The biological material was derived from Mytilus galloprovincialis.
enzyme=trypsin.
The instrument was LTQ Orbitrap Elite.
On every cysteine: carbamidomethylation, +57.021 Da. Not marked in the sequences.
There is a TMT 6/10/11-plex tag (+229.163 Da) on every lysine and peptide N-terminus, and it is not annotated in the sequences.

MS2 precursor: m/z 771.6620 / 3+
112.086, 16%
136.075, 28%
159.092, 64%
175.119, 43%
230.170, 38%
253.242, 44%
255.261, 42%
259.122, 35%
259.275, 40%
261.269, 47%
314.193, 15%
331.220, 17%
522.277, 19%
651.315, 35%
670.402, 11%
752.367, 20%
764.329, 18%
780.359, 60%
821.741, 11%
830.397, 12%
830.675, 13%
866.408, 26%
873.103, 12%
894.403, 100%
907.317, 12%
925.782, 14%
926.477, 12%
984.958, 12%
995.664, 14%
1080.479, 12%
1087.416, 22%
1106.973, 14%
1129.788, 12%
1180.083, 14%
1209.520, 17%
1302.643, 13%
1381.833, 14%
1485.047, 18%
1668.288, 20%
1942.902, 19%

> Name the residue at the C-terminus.
R (arginine).

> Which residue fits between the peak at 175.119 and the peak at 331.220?
The gap comes to 156.101. The residue that fits is arginine (R), residue mass 156.101.

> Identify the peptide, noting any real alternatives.
YEEENWEYCDGYDRR (confidence 99%)

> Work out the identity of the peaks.
- imm(R-NH3), 112.086
- imm(Y), 136.075
- imm(W), 159.092
- y1, 175.119
- cleaved tag, 230.170
- y2-NH3, 314.193
- y2, 331.220
- b2, 522.277
- b3, 651.315
- a4, 752.367
- y6-NH3, 764.329
- b4, 780.359
- a5, 866.408
- b5, 894.403
- b6, 1080.479
- y8-NH3, 1087.416
- b7, 1209.520

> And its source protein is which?
MORN repeat-containing protein 5 (MGAL_10B077355, A0A8B6CAQ2), residues 105 to 119.